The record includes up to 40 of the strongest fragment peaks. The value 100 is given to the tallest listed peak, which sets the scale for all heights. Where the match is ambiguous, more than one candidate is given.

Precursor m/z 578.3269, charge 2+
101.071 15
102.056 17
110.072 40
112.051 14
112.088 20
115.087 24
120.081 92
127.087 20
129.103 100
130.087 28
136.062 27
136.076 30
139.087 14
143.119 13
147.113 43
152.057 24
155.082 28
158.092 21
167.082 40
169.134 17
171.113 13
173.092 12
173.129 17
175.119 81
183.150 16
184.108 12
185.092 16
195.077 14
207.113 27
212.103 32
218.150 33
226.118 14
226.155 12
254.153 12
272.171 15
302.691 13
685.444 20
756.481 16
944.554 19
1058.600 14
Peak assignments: 175.119 y1 +R, 685.444 y6, 756.481 y7 +A, 944.554 y9 +ST, 1058.600 y10 +N, 212.103 b2 +PN, 158.092 y1-NH3, 195.077 b2-NH3, 184.108 a2, 101.071 imm(Q), 112.088 imm(R-NH3)
Best match: PNSTAGILVQR (prob. 0.99)
PTMs: none
Calculated monoisotopic mass: 1154.6408 Da
Error: -1.3 ppm
Bonds covered: 5 of 10
Source protein: PH domain-containing protein (NCU03886, Q7RZE1)
Position in protein: 30-40
Protein's organism: Neurospora crassa
Peptide ends: one end was not made by the enzyme
Residues whose order the peaks leave open: S3-T4, G6-Q10

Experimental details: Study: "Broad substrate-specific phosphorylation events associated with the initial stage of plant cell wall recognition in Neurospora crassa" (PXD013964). Biological source: Neurospora crassa. The sample: strain: FGSC 2489; genotype: wild type; medium: Vogel's salts, pre-grown on 2% sucrose; treatment: D-glucose; dose: 2 mM; time: 2 minute; extract: IMAC phosphopeptide enrichment. Digestion of the proteins employed trypsin. The peptides were measured on Q Exactive.